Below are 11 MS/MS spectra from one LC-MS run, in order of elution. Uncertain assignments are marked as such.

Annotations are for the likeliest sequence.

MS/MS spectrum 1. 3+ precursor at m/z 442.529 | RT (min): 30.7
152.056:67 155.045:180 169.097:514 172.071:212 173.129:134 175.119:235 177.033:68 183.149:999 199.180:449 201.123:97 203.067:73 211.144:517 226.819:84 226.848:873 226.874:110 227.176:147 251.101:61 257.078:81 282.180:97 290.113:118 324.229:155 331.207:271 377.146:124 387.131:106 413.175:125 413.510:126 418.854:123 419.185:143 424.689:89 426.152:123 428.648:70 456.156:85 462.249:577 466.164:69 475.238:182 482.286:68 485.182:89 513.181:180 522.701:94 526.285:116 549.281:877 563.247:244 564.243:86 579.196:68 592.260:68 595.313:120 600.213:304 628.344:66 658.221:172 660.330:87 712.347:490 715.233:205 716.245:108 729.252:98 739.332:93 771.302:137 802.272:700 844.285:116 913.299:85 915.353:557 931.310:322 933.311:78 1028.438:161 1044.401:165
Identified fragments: 169.097 -> b2, 931.310 -> y6, 1044.401 -> y7, 844.285 -> y5, 729.252 -> y4, 282.180 -> b3, 522.701 -> y7^2, 913.299 -> y6-H2O, 466.164 -> y6^2
Peptide: APILSDSSC(+305.07)K
P(correct): 40%
Neutral mass: 1324.565 Da

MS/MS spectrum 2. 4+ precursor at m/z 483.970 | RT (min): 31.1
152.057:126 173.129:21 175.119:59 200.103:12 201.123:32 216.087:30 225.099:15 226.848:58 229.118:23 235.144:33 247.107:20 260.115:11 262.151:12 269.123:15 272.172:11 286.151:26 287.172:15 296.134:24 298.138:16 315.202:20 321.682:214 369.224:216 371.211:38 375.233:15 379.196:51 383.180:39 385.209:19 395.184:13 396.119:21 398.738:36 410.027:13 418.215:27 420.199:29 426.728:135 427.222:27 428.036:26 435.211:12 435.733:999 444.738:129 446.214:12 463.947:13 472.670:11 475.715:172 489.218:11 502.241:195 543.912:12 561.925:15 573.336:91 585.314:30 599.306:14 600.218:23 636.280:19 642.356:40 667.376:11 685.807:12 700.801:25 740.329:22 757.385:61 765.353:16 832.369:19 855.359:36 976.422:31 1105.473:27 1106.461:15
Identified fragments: nothing assigned
Peptide: unidentified
Neutral mass: 1931.851 Da

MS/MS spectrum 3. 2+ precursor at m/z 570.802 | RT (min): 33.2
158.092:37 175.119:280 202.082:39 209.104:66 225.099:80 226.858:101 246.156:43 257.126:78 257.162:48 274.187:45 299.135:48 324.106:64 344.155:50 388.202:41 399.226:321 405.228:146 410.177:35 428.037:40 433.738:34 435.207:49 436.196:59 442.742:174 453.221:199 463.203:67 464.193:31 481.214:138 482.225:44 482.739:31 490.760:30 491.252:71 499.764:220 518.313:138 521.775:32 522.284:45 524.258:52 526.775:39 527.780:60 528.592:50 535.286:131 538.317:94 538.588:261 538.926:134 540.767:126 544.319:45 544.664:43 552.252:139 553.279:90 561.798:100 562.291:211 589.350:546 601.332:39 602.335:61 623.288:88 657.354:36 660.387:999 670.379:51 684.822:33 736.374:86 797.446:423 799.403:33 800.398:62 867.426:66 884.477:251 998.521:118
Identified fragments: 660.387 -> y6, 589.350 -> y5, 797.446 -> y7, 399.226 -> y7^2, 175.119 -> y1, 884.477 -> y8, 499.764 -> y9^2, 562.291 -> prec-NH3^2, 453.221 -> a5, 442.742 -> y8^2, 405.228 -> y3, 552.252 -> b6, 481.214 -> b5, 518.313 -> y4, 535.286 -> y10^2, 998.521 -> y9, 561.798 -> prec-H2O^2, 623.288 -> b7, 736.374 -> b8, 225.099 -> internal-SH, 257.126 -> b3, 491.252 -> y9-NH3^2, 463.203 -> b5-H2O, 209.104 -> internal-HA, 524.258 -> a6, 344.155 -> b4, 257.162 -> y2-NH3, 274.187 -> y2, 388.202 -> y3-NH3, 202.082 -> internal-NS, 158.092 -> y1-NH3, 410.177 -> internal-ANSH, 433.738 -> y8-H2O^2, 464.193 -> b5-NH3, 490.760 -> y9-H2O^2
Peptide: AANSHAAIMVR
P(correct): 99%
Modifications: none | Bonds covered: 10 of 10 | From protein: Phosphoenolpyruvate-dependent phosphotransferase system (ptsP, P37177) | Neutral mass: 1139.589 Da

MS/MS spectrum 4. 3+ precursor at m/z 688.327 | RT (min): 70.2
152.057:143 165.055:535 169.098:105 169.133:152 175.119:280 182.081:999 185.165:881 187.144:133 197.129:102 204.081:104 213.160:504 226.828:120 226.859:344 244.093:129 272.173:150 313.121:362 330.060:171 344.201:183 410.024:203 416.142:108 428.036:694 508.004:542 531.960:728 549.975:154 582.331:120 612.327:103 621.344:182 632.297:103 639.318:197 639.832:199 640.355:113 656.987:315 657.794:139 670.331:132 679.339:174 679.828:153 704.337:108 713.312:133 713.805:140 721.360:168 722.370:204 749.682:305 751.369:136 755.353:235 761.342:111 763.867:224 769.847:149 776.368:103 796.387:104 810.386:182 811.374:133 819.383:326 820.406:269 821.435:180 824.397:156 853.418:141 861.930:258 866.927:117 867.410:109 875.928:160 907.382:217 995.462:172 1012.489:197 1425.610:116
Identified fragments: 182.081 -> y1, 185.165 -> a2, 213.160 -> b2, 313.121 -> y2, 819.383 -> b15^2, 755.353 -> b14^2, 344.201 -> b3, 995.462 -> b9, 875.928 -> b16^2, 824.397 -> b7, 866.927 -> b16-H2O^2, 867.410 -> b16-NH3^2, 416.142 -> internal-DGDQ
Peptide: VIMVDHEGNKVDGDQIMY
P(correct): 90%
Modifications: none | Bonds covered: 8 of 17 | From protein: Phosphoglucosamine mutase (glmM, Q8X9L2) | Neutral mass: 2061.959 Da

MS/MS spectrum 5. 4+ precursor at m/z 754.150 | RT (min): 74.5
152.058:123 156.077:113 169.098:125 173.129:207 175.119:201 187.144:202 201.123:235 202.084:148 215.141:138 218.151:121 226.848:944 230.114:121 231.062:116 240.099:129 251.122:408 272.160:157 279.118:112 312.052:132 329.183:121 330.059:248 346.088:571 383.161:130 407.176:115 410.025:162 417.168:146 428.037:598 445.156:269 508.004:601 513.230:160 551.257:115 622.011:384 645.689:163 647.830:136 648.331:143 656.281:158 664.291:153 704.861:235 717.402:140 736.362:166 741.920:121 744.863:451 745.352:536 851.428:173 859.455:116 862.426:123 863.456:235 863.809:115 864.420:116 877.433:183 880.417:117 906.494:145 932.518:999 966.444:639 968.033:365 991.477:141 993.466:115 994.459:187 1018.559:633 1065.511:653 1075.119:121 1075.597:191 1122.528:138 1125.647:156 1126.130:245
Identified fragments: 932.518 -> y17^2, 1018.559 -> y19^2, 251.122 -> a2, 622.011 -> y17^3, 968.033 -> y18^2, 201.123 -> y2-NH3, 645.689 -> y18^3, 218.151 -> y2, 741.920 -> y13^2, 329.183 -> y3-H2O, 1075.119 -> y20^2, 407.176 -> b3, 279.118 -> b2
Peptide: MFQQEVTITAPNGLHTRPAAQFVKEAK isolated at M+1
P(correct): 90%
Modifications: none | Bonds covered: 8 of 26 | From protein: Phosphocarrier protein HPr (ptsH, P0AA06) | Neutral mass: 3012.571 Da (M+1 peak)

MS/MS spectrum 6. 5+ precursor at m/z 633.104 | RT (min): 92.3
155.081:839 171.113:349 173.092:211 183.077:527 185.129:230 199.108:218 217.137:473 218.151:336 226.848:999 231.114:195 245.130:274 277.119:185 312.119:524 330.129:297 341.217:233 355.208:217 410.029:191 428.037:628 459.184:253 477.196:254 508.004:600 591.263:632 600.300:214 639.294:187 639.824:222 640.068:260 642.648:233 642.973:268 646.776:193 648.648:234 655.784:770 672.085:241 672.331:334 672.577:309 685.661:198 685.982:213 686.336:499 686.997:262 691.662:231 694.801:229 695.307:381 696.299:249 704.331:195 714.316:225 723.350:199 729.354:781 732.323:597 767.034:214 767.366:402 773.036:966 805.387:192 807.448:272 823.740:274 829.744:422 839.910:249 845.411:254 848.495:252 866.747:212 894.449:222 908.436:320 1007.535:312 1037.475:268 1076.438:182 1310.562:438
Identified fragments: 773.036 -> y18^3, 729.354 -> y17^3, 655.784 -> y9^2, 732.323 -> b7, 183.077 -> b2-H2O, 312.119 -> b3-H2O, 1310.562 -> y9, 829.744 -> y20^3, 218.151 -> y2, 908.436 -> y14^2, 330.129 -> b3, 845.411 -> b8, 477.196 -> b4, 459.184 -> b4-H2O, 839.910 -> y13^2, 648.648 -> y15^3, 691.662 -> y16^3, 714.316 -> b7-H2O, 355.208 -> y3, 173.092 -> a2, 704.331 -> a7, 646.776 -> y9-H2O^2, 1076.438 -> y7
Peptide: EAEFPTGIMLEQHAIAIPHC(+305.07)EAIHAK
P(correct): 85%
Modifications: glutathionylation on C20 | Bonds covered: 14 of 25 | From protein: PTS system galactitol-specific EIIA component (gatA, P69814) | Neutral mass: 3160.484 Da

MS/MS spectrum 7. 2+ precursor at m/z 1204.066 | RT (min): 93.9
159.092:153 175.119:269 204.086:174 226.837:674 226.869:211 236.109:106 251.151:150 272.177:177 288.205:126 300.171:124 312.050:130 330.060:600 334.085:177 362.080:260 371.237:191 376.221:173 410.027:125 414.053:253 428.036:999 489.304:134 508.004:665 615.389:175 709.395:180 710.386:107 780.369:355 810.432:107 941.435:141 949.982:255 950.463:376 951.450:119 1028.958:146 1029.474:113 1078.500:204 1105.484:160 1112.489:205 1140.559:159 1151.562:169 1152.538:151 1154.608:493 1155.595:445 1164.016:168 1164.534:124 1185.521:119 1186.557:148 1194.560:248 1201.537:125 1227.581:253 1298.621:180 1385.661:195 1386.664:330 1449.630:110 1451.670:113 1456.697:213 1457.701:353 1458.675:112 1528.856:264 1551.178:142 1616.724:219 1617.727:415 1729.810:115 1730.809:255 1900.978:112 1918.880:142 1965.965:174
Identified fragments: 1617.727 -> y15 isotope, 1457.701 -> y14 isotope, 1386.664 -> y13 isotope, 1730.809 -> y16 isotope, 1227.581 -> y11, 1194.560 -> prec-NH3^2, 1616.724 -> y15, 1456.697 -> y14, 1385.661 -> y13, 1298.621 -> y12, 709.395 -> y6, 272.177 -> a2, 376.221 -> y3, 1140.559 -> y10, 159.092 -> imm. W, 489.304 -> y4, 300.171 -> b2, 1729.810 -> y16, 1449.630 -> b14-NH3, 810.432 -> y7
Peptide: WLSTGMLC(+57.02)ASASSNETGYLTQK isolated at M+2
P(correct): 99%
Modifications: carbamidomethylation on C8 | Bonds covered: 12 of 21 | From protein: Formate dehydrogenase-O major subunit (fdoG, P32176) | Neutral mass: 2406.117 Da (M+2 peak)

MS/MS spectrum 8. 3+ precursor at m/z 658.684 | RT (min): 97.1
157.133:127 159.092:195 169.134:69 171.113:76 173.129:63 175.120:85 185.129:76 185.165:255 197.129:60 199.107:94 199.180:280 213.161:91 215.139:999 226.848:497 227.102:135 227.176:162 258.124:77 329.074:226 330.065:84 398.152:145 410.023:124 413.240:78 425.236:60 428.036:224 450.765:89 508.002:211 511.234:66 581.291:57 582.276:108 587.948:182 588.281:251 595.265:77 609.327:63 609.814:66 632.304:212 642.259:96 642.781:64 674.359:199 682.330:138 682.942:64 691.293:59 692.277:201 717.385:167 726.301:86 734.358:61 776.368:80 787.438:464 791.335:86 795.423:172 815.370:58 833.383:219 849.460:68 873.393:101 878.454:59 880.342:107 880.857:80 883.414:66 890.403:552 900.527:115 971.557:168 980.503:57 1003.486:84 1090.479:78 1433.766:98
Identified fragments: 890.403 -> y10, 787.438 -> b7, 833.383 -> y9, 632.304 -> y6, 674.359 -> b6, 971.557 -> b9, 900.527 -> b8, 873.393 -> y10-NH3, 450.765 -> b8^2, 1003.486 -> y11, 776.368 -> y8, 815.370 -> y9-H2O
Peptide: SFKPDVIIALGGGSPMDAAK
P(correct): 90%
Modifications: none | Bonds covered: 8 of 19 | From protein: Bifunctional aldehyde-alcohol dehydrogenase AdhE (adhE, P0A9Q8) | Neutral mass: 1973.030 Da

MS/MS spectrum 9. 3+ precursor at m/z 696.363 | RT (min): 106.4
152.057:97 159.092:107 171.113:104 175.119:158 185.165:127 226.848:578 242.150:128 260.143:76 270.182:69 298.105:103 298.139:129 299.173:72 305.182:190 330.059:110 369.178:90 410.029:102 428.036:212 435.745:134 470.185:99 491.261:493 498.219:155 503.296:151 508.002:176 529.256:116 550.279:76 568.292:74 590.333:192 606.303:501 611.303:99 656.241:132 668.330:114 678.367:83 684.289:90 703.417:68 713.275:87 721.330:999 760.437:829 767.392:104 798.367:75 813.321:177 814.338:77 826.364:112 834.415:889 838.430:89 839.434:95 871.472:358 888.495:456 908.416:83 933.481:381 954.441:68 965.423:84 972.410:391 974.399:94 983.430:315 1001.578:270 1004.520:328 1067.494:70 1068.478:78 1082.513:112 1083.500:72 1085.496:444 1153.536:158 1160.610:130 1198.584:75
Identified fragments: 760.437 -> y7, 491.261 -> y4, 888.495 -> y8, 1085.496 -> b10, 972.410 -> b9, 871.472 -> y8-NH3, 1001.578 -> y9, 590.333 -> y5, 305.182 -> y3, 435.745 -> y8-H2O^2, 159.092 -> imm. W, 470.185 -> internal-PENE, 1068.478 -> b10-NH3, 260.143 -> b2, 1198.584 -> b11, 299.173 -> internal-IQG, 1067.494 -> b10-H2O, 270.182 -> internal-GLV, 703.417 -> y6
Peptide: MKPENEADGIIQGLVWGTK isolated at M+1
P(correct): 99%
Modifications: none | Bonds covered: 9 of 18 | Neutral mass: 2086.067 Da (M+1 peak)

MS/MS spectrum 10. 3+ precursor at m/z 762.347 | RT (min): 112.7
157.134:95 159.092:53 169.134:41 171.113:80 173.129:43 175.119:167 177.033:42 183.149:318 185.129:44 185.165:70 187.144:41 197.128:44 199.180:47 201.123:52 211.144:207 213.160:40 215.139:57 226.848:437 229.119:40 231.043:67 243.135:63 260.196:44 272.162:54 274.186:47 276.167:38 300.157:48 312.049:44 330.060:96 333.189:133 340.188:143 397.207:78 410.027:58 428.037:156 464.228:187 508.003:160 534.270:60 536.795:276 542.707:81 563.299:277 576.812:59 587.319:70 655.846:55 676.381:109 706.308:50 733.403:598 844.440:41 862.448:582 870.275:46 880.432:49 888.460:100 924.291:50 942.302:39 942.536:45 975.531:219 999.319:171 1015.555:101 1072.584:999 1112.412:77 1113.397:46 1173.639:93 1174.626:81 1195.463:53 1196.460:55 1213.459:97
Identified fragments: 1072.584 -> y10, 733.403 -> y7, 862.448 -> y8, 183.149 -> internal-PL-CO, 563.299 -> y5, 536.795 -> y10^2, 975.531 -> y9, 211.144 -> internal-PL, 464.228 -> y4, 999.319 -> b7, 175.119 -> y1, 340.188 -> internal-PLE, 333.189 -> y3, 676.381 -> y6, 1213.459 -> b9, 1173.639 -> y11, 171.113 -> internal-GL, 397.207 -> internal-PLEG, 1112.412 -> b8, 587.319 -> y11^2, 185.165 -> internal-LV-CO, 243.135 -> internal-LE, 215.139 -> internal-LT, 272.162 -> internal-GLT, 924.291 -> b6-H2O, 880.432 -> y17-H2O^2, 300.157 -> internal-LEG, 197.128 -> internal-LT-H2O, 187.144 -> internal-LT-CO, 844.440 -> y8-H2O, 213.160 -> internal-LV, 942.302 -> b6, 276.167 -> y2
Peptide: C(+305.07)VDTSMGLTPLEGLVMGTR
P(correct): 85%
Modifications: glutathionylation on C1 | Bonds covered: 13 of 18 | From protein: Acetate kinase (ackA, P0A6A5) | Neutral mass: 2284.019 Da

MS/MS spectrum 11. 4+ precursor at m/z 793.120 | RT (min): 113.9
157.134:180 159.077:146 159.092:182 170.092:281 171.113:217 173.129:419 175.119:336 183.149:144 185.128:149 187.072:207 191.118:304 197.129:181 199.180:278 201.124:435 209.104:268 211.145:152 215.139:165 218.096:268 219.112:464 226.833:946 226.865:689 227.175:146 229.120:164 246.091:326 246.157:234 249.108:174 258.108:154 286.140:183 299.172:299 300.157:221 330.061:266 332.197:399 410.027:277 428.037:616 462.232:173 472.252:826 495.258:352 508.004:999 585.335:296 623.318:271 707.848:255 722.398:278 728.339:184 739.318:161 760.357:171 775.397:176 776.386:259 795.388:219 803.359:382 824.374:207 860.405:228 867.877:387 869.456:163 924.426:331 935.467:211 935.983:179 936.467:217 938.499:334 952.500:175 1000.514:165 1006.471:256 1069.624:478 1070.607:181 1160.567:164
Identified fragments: 472.252 -> y4, 219.112 -> b2, 332.197 -> b3, 867.877 -> y13^2, 175.119 -> y1, 924.426 -> y14^2, 191.118 -> a2, 585.335 -> y5, 722.398 -> y6, 246.157 -> y2, 300.157 -> internal-IDA, 824.374 -> y12^2, 286.140 -> internal-DAV, 869.456 -> y7, 739.318 -> y10^2
Peptide: FAIIDAVNGEEYLSGLAEC(+305.07)FHLPEAR
P(correct): 40%
Neutral mass: 3168.451 Da

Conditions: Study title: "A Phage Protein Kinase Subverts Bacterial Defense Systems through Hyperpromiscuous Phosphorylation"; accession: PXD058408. Sample: Escherichia coli. Cells were lysed in guanidinium buffer, proteins precipitated on filter plates and digested with trypsin, and phosphopeptides enriched with Fe-NTA beads. Experimental condition: material: cells. Digestion protease: trypsin. Fragmentation by HCD.